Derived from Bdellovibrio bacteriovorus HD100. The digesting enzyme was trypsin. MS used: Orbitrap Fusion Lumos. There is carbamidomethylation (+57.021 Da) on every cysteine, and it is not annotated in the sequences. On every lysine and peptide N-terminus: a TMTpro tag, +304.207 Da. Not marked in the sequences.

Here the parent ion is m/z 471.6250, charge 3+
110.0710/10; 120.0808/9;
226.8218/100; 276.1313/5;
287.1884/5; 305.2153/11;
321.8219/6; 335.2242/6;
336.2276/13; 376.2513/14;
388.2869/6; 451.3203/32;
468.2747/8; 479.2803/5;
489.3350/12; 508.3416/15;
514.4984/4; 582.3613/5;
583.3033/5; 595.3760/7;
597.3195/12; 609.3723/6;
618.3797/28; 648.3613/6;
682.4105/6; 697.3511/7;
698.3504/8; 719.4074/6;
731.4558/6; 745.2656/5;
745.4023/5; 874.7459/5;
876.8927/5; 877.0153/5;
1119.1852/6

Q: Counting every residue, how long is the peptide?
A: Peptide length = 8 residues.

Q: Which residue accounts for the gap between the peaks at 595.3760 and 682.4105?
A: The step is 87.0345; serine (S) has residue mass 87.0320 and matches it.

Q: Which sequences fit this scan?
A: {"ALELSSGK": "99%"}

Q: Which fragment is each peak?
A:
intact tag: 305.2153
b1: 376.2513
y1: 451.3203
b2: 489.3350
y2: 508.3416
y3: 595.3760
b3: 618.3797
y4: 682.4105
b4: 731.4558

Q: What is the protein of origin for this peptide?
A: Glutamate racemase (murI, Q6MM65), residues 104 to 111.

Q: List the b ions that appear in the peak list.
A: b1, b2, b3 and b4.